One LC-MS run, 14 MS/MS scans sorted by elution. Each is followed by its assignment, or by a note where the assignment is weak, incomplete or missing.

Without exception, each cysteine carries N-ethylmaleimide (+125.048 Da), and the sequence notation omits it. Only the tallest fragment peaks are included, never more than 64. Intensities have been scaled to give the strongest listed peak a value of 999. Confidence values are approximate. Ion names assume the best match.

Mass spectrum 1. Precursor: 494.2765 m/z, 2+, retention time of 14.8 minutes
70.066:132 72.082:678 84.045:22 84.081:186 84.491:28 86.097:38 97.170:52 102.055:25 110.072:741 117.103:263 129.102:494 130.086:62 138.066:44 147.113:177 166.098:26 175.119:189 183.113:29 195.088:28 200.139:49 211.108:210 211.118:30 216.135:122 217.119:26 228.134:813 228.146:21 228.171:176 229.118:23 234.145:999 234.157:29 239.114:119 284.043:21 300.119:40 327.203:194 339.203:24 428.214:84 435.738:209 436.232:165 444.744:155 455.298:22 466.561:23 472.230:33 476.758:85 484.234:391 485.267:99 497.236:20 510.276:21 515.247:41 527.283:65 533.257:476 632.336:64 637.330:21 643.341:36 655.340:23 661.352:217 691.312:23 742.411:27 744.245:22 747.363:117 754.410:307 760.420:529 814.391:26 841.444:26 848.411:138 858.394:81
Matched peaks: y1 (147.113), y2 (234.145), y5 (533.257), y6 (661.352), y7 (760.420), y8^2+ (444.744), b2 (228.134), b3 (327.203), b4 (455.298), b7 (754.410), b8 (841.444), y1-18 (129.102), y1-17 (130.086), y2-18 (216.135), y2-17 (217.119), y5-18 (515.247), y6-18 (643.341), y7-18 (742.411), y8-18^2+ (435.738), y8-17^2+ (436.232), b2-17 (211.108), a2 (200.139), precursor-18^2+ (485.267), int(VK) (228.171), int(PSD) (300.119), int(KPSD) (428.214), imm(P) (70.066), imm(V) (72.082), imm(Q-17) (84.045), imm(K-17) (84.081)
Peptide matches:
1. VQVKPSDSK | 99%
Elemental formula: C42H74N12O15
Protein: Nuclear pore membrane glycoprotein 210 (Gp210, A1Z6H7)
Residues: 1693-1701
Neutral mass: 986.538 Da
Order not shown by the fragments: P5-D7

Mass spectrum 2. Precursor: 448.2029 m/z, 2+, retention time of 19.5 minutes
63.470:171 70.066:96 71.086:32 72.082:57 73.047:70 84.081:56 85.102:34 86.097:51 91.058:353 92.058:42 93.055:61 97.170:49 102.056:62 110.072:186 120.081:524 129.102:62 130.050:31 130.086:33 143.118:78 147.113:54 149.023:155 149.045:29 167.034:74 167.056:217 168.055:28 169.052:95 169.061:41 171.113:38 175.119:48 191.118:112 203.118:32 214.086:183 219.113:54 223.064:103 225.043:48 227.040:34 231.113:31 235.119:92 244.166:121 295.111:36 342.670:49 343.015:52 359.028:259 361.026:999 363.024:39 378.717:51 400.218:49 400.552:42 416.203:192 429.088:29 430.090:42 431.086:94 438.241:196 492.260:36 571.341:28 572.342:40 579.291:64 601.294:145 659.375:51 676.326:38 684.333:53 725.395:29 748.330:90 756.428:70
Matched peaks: y1 (147.113), y2 (244.166), y5 (601.294), y6 (748.330), b2 (295.111), y1-18 (129.102), y1-17 (130.086), y6-64 (684.333), b2-64 (231.113), precursor-64^2+ (416.203), imm(P) (70.066), imm(K-17) (84.081), imm(F) (120.081)
Peptide matches:
1. FM(ox)DNQPK | 98%
Elemental formula: C38H58N10O13S
Neutral mass: 894.391 Da
Order not shown by the fragments: D3-Q5

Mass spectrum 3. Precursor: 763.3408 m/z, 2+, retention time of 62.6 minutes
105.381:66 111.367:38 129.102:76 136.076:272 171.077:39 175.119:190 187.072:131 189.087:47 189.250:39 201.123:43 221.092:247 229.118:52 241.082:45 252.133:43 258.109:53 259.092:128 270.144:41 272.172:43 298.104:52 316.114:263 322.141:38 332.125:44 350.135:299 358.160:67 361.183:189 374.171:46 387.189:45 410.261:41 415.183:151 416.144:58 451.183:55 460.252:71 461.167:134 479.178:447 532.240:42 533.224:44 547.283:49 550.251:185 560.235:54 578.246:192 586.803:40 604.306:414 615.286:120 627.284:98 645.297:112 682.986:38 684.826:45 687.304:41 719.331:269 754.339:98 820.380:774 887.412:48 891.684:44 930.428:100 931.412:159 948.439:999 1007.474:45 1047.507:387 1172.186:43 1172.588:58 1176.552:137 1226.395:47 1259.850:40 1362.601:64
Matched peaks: y1 (175.119), y3 (361.183), y4 (460.252), y5 (547.283), y6 (604.306), y7 (719.331), y8 (820.380), y9 (948.439), y10 (1047.507), y11 (1176.552), b2 (221.092), b3 (350.135), b4 (479.178), b5 (578.246), y9-18 (930.428), y9-17 (931.412), b3-18 (332.125), b4-18 (461.167), b5-18 (560.235), a3 (322.141), a4 (451.183), a5 (550.251), precursor-18^2+ (754.339), int(GE) (187.072), int(EV-28) (201.123), int(EV) (229.118), int(EE-18) (241.082), int(EE) (259.092), int(GEE-18) (298.104), int(GEE) (316.114), int(EEV) (358.160), int(GEEV) (415.183), imm(Y) (136.076)
Peptide matches:
1. YGEEVQTDGSVGER | 99%
Elemental formula: C62H96N18O27
Protein: Solute carrier family 35 member B1 homolog (meigo, Q9VDD7)
Residues: 35-48
Neutral mass: 1524.667 Da
Order not shown by the fragments: Y1-G2, G12-E13

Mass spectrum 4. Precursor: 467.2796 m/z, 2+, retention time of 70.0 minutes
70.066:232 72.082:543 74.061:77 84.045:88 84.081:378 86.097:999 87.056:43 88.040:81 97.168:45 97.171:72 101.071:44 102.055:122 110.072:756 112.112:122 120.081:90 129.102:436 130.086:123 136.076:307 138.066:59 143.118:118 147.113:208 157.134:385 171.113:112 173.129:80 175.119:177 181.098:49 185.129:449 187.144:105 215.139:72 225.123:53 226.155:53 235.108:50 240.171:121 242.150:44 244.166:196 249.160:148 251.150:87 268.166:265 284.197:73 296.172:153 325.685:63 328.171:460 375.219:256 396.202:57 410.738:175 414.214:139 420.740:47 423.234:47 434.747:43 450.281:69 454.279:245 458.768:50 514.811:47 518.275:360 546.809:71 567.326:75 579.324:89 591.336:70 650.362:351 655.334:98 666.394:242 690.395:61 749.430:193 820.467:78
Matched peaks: y1 (147.113), y3 (450.281), y4 (579.324), y5 (650.362), y5^2+ (325.685), y6 (749.430), y6^2+ (375.219), y7 (820.467), y7^2+ (410.738), b2 (185.129), b3 (284.197), y1-18 (129.102), y1-17 (130.086), a2 (157.134), precursor-17^2+ (458.768), int(AVA) (242.150), imm(V) (72.082), imm(E-18) (84.045), imm(K-17) (84.081), imm(L/I) (86.097), imm(E) (102.055), imm(F) (120.081)
Peptide matches:
1. LAVAEFRK | 99%
Elemental formula: C43H72N12O11
Protein: Hsc70Cb, isoform G (Hsp110, M9MSL3)
Residues: 708-715
Neutral mass: 932.545 Da
Order not shown by the fragments: F6-R7

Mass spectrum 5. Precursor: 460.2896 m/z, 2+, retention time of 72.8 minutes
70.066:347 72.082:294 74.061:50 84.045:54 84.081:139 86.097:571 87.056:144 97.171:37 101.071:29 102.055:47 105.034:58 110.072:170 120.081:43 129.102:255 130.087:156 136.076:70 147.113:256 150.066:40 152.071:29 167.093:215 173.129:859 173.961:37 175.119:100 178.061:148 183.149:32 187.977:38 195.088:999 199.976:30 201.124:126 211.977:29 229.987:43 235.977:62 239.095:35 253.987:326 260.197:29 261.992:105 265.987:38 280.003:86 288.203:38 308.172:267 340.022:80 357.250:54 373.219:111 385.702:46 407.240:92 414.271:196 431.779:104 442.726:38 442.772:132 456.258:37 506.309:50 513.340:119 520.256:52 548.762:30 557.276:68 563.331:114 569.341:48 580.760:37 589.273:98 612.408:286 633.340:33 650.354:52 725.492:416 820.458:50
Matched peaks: y1 (147.113), y2 (260.197), y3 (357.250), y4 (414.271), y5 (513.340), y6 (612.408), y7 (725.492), y8^2+ (431.779), b2 (195.088), b3 (308.172), b4 (407.240), b5 (506.309), b6 (563.331), y1-18 (129.102), y1-17 (130.087), a2 (167.093), imm(P) (70.066), imm(V) (72.082), imm(K-17) (84.081), imm(L/I) (86.097), imm(H) (110.072)
Peptide matches:
1. GHIVVGPLK | 99%
Elemental formula: C43H74N12O10
Protein: Structural maintenance of chromosomes protein (SMC1, Q9VCD8)
Residues: 40-48
Neutral mass: 918.565 Da
Order not shown by the fragments: none

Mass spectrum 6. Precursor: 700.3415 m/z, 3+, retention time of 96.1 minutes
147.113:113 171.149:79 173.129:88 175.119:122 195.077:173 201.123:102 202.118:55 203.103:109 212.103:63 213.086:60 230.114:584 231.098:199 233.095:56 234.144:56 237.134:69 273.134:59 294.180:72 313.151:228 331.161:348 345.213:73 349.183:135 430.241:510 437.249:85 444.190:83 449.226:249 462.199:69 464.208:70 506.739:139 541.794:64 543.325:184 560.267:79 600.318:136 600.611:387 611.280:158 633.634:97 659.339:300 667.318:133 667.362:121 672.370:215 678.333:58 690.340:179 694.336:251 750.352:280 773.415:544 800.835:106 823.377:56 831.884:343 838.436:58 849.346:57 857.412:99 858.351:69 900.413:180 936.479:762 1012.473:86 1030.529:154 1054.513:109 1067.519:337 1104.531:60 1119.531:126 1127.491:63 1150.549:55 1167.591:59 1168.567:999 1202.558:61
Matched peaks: y1 (175.119), y3 (349.183), y4 (464.208), y5 (611.280), y8^2+ (449.226), y9 (1012.473), y9^2+ (506.739), y10 (1127.491), y14^2+ (750.352), y15^2+ (831.884), y16^2+ (900.413), y16^3+ (600.611), y17^3+ (633.634), y18^3+ (667.318), b2 (201.123), b4 (437.249), b5 (600.318), b11 (1202.558), y15-17^2+ (823.377), a2 (173.129), precursor-18^3+ (694.336)
Peptide matches:
1. VTVHYTGTLDDGTKFDSSR | 99%
Elemental formula: C90H139N25O33
Protein: Peptidyl-prolyl cis-trans isomerase Fkbp12 (Fkbp12, P48375)
Residues: 23-41
Neutral mass: 2098.003 Da
Order not shown by the fragments: T6-L9, G12-K14

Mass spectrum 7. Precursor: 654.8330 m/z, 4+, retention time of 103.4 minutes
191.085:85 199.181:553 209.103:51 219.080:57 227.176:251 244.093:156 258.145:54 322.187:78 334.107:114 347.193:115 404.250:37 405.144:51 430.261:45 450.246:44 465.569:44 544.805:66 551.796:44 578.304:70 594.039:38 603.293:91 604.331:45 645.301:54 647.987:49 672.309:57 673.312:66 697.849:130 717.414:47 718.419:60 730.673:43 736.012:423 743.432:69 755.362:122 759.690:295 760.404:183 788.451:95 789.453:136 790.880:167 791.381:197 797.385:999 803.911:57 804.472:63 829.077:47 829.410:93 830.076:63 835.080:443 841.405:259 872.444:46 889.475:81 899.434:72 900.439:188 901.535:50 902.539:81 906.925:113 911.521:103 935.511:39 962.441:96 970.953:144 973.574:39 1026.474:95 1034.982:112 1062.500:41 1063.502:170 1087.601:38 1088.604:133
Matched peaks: y3 (347.193), y9^2+ (551.796), y11^2+ (697.849), y11^3+ (465.569), y12^2+ (755.362), y13^2+ (790.880), y14^2+ (841.405), y15^2+ (906.925), y16^2+ (970.953), y17^2+ (1034.982), y18^3+ (736.012), y19^3+ (759.690), y20^3+ (797.385), y21^3+ (835.080), b2 (227.176), b7 (804.472), b8 (935.511), y2-18 (258.145), y16-17^2+ (962.441), y17-17^2+ (1026.474), a2 (199.181), int(AH) (209.103), int(LAH) (322.187), int(LAHQ) (450.246), y13^2+ isotope (791.381)
Peptide matches:
1. LLLAHQQMTADYEKVRQEDAEK | 99%
Elemental formula: C112H182N32O38S
Protein: Kinesin heavy chain (Khc, P17210)
Residues: 761-782
Neutral mass: 2615.303 Da
Order not shown by the fragments: Y12-E13, K14-D19, A20-K22
Likely interfering peptide: SAAKPSLYAYPAPLEEKK [z=3] - y3 (404.250), y6 (743.432), b9 (889.475), y8 (911.521)

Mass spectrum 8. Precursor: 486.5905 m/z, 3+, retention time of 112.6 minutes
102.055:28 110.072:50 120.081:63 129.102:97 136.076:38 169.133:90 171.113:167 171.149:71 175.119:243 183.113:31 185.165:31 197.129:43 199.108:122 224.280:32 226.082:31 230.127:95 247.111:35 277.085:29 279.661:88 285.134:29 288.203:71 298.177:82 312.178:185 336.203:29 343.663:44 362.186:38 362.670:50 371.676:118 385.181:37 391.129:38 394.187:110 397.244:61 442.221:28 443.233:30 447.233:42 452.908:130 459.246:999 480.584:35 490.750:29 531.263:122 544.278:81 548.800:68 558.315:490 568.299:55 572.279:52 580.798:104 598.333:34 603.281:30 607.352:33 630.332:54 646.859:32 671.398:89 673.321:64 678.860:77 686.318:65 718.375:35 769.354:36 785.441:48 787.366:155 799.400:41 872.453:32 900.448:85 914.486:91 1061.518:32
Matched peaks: y1 (175.119), y2 (312.178), y3 (459.246), y3^2+ (230.127), y4 (558.315), y4^2+ (279.661), y5 (671.398), y5^2+ (336.203), y6 (785.441), y7 (914.486), y8 (1061.518), y8^2+ (531.263), y9^2+ (580.798), y10^2+ (630.332), y11^2+ (678.860), y11^3+ (452.908), b2 (199.108), b3 (298.177), b4 (397.244), b5 (544.278), b6 (673.321), b7 (787.366), b8 (900.448), y3-17 (442.221), y9-64^2+ (548.800), y9-17^2+ (572.279), y10-64^2+ (598.333), y11-64^2+ (646.859), b7-18 (769.354), a2 (171.113), a8 (872.453), precursor-18^3+ (480.584), int(PV-28) (169.133), int(PV) (197.129), int(VM(ox)) (247.111), int(M(ox)E) (277.085), int(FH) (285.134), int(M(ox)EN) (391.129), int(PVVM(ox)) (443.233), int(PVVM(ox)EN) (686.318), imm(E) (102.055), imm(H) (110.072), imm(F) (120.081)
Peptide matches:
1. TPVVM(ox)ENLVFHR | 99%
Elemental formula: C65H104N18O18S
Neutral mass: 1456.750 Da
Order not shown by the fragments: none

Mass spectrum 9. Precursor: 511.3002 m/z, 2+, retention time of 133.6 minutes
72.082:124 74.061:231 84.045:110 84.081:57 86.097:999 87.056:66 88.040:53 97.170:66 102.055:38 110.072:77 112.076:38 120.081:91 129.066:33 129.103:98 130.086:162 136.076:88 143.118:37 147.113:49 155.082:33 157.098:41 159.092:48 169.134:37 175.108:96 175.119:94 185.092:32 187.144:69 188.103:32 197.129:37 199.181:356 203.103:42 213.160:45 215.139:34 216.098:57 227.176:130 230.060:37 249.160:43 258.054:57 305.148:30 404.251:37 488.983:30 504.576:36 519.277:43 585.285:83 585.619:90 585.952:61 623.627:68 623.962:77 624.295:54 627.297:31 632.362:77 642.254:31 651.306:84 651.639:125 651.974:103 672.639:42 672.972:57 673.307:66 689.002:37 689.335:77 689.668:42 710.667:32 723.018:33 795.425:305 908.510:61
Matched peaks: y1 (147.113), y4 (404.251), y5 (519.277), y6 (632.362), y7 (795.425), y8 (908.510), b2 (227.176), y1-18 (129.103), y1-17 (130.086), a2 (199.181), imm(K-17) (84.081), imm(L/I) (86.097), imm(D) (88.040), imm(Y) (136.076)
Peptide matches:
1. ILYIDSLGK | 99%
Elemental formula: C48H80N10O14
Protein: Protein ELYS homolog (Elys, Q9VWE6)
Residues: 713-721
Neutral mass: 1020.586 Da
Order not shown by the fragments: S6-G8

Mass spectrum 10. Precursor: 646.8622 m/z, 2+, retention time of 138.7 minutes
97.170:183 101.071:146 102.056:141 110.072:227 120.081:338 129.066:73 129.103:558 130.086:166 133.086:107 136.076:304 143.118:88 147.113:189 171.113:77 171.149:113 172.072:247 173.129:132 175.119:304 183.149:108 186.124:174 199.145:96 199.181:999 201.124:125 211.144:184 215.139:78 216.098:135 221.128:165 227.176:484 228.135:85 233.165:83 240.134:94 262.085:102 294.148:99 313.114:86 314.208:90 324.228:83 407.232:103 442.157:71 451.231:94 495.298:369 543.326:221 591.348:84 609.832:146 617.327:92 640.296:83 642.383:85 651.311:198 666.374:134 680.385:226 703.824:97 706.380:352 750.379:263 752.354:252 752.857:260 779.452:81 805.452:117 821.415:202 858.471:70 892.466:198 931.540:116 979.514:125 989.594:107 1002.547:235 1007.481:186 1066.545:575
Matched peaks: y1 (147.113), y2 (294.148), y3 (407.232), y6 (706.380), y7 (805.452), y9 (979.514), y10 (1066.545), b2 (227.176), b3 (314.208), y1-18 (129.103), y1-17 (130.086), y6-64 (642.383), y10-64 (1002.547), a2 (199.181), imm(E) (102.056)
Peptide matches:
1. LLSSSVGEILM(ox)K | 99%
Elemental formula: C56H101N13O19S
Protein: X11L, isoform F (X11L, X2JE74)
Residues: 1140-1151
Neutral mass: 1291.710 Da
Order not shown by the fragments: G7-I9

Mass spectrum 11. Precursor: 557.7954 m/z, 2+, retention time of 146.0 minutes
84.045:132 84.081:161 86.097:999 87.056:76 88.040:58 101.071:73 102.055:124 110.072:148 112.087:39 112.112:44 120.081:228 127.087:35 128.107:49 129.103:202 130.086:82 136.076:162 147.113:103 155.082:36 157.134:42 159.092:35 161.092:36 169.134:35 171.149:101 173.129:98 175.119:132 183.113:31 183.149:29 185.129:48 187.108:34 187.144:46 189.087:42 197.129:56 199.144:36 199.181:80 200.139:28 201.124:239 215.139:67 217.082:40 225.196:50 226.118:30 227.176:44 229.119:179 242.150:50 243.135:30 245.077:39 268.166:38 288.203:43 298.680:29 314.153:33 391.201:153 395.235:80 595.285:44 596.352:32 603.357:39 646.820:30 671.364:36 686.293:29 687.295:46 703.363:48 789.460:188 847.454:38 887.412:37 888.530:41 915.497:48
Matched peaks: y1 (147.113), b2 (189.087), y1-18 (129.103), y1-17 (130.086), a2 (161.092), imm(E-18) (84.045), imm(K-17) (84.081), imm(L/I) (86.097), imm(E) (102.055), imm(F) (120.081)
Peptide matches:
1. TSEGFSLFVK | 40%
Neutral mass: 1113.576 Da

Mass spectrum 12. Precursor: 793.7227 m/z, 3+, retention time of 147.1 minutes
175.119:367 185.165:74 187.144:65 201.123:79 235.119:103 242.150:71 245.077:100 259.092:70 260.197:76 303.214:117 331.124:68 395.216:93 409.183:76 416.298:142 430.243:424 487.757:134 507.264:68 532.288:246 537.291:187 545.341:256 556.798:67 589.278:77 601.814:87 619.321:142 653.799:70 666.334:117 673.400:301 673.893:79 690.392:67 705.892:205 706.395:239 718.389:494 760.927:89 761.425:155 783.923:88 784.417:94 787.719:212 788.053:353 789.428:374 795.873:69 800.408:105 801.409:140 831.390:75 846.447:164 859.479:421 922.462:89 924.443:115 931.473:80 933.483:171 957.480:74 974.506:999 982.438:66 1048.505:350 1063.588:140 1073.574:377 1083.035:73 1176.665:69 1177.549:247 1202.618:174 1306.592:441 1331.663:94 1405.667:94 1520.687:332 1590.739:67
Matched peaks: y1 (175.119), y2 (303.214), y3 (416.298), y4 (545.341), y5 (673.400), y6 (859.479), y6^2+ (430.243), y7 (974.506), y7^2+ (487.757), y8 (1073.574), y8^2+ (537.291), y9 (1202.618), y9^2+ (601.814), y10 (1331.663), y10^2+ (666.334), y13 (1590.739), y13^2+ (795.873), y14^2+ (831.390), y16^2+ (924.443), b4 (532.288), b5 (619.321), b6 (718.389), b7 (789.428), b7^2+ (395.216), b8 (846.447), b9 (933.483), b10 (1048.505), b11 (1177.549), b11^2+ (589.278), b12 (1306.592), b12^2+ (653.799), b13 (1405.667), b14 (1520.687), b17^2+ (982.438), y7-17 (957.480), a6 (690.392), precursor-18^3+ (787.719), precursor-17^3+ (788.053), int(DE) (245.077), int(EE) (259.092), int(AGSD) (331.124)
Peptide matches:
1. RLFDSVAGSDEEVDWQELKR | 99%
Elemental formula: C103H159N29O36
Protein: Calpain-B (CalpB, Q9VT65)
Residues: 761-780
Neutral mass: 2378.146 Da
Order not shown by the fragments: R1-D4

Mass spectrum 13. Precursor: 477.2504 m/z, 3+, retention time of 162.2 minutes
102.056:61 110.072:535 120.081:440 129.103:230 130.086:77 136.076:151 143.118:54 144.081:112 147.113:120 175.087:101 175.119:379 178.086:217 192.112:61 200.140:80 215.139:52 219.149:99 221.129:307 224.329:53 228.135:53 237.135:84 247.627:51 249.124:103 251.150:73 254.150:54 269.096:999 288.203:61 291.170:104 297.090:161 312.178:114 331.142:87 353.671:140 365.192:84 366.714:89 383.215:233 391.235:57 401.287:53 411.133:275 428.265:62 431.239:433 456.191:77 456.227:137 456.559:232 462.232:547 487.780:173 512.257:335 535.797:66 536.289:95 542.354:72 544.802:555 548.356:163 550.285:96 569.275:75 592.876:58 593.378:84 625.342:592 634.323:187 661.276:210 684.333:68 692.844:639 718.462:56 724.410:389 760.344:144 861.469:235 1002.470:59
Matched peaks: y1 (175.119), y2 (312.178), y3 (383.215), y3^2+ (192.112), y4 (512.257), y5 (625.342), y6 (724.410), y7 (861.469), y7^2+ (431.239), y8^2+ (487.780), y9^2+ (544.802), b3 (456.191), b4 (569.275), b5^2+ (353.671), y4-18^2+ (247.627), y9-18^2+ (535.797), y9-17^2+ (536.289), int(NLH) (365.192), imm(E) (102.056), imm(H) (110.072)
Peptide matches:
1. CLNLHVLEAHR | 99%
Elemental formula: C62H100N20O17S
Protein: GH13542p (vap, Q8IR23)
Residues: 503-513
Neutral mass: 1428.729 Da
Order not shown by the fragments: C1-L2

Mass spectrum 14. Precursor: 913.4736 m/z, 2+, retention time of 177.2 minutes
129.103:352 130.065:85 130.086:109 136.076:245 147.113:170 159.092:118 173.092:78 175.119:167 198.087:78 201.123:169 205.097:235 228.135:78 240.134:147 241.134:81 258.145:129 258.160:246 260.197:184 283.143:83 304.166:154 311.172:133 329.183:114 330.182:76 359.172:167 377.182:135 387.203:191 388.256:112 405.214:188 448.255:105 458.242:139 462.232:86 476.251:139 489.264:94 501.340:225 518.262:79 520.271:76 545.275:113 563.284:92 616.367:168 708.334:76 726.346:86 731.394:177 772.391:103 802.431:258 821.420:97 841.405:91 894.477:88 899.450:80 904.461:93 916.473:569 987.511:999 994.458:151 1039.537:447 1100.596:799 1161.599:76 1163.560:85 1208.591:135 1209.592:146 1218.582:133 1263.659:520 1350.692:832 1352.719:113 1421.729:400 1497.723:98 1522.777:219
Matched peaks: y1 (147.113), y2 (260.197), y3 (388.256), y4 (501.340), y5 (616.367), y6 (731.394), y7 (802.431), y8 (916.473), y9 (987.511), y10 (1100.596), y11 (1263.659), y12 (1350.692), y13 (1421.729), y14 (1522.777), b2 (205.097), b3 (304.166), b4 (405.214), b5 (476.251), b6 (563.284), b7 (726.346), y1-18 (129.103), y1-17 (130.086), y8-17 (899.450), b4-18 (387.203), b5-18 (458.242), b6-18 (545.275), b7-18 (708.334), b8-18 (821.420), a5 (448.255), precursor-18^2+ (904.461), int(TA) (173.092), int(VT) (201.123), int(GVT-18) (240.134), int(GVT) (258.145), int(GVTA) (329.183), int(YLAN) (462.232), imm(Y) (136.076)
Peptide matches:
1. FGVTASYLANADDLQIK | 99%
Elemental formula: C82H128N20O27
Protein: Glutamate synthase [NADH] (Glts, M9NFH8)
Residues: 1016-1032
Neutral mass: 1824.933 Da
Order not shown by the fragments: F1-G2

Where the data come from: The specimen is from Drosophila melanogaster. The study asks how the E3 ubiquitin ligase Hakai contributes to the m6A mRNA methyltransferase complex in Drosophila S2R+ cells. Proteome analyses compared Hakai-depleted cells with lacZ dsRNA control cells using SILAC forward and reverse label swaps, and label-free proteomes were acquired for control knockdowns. Protein cleavage by trypsin. The peptide ions were fragmented by HCD; the mass spectrometer was Q Exactive Plus.